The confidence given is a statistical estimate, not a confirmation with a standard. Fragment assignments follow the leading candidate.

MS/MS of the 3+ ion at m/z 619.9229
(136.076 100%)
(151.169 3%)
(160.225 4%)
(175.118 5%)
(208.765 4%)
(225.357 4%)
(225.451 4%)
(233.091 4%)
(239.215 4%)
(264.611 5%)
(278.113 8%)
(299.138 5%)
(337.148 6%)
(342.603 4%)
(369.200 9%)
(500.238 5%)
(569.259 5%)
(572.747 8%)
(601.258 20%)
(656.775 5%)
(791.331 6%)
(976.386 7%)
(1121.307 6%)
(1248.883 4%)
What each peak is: 175.118 = y1+, 369.200 = y3+, 500.238 = y4+, 976.386 = y8+, 572.747 = y10++, 601.258 = y11++, 278.113 = b3+, 569.259 = y11-CH4SO++, 656.775 = y12-H2O++, 136.076 = imm(Y)
Interpretation: GGYYSEGPAAEM[Oxidation]EMGHR (high, 85%)
Molecular formula: C77H112N22O28S2
Matched intensity: 73%
Organism: Bacillus subtilis
Neutral mass: 1856.747 Da

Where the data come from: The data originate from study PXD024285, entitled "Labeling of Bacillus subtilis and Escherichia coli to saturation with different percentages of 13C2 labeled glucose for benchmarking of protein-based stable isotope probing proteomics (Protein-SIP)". The study covers Escherichia coli and Bacillus subtilis subsp. subtilis 6051-HGW. The sample: strain: ATCC 6051; material: cells; medium: Bacillus minimal medium with glucose; treatment: glucose-2-13C labeling; dose: 0% 13C2 glucose (natural abundance). The proteins were cleaved with trypsin. Data were collected with HCD fragmentation on Q Exactive Plus.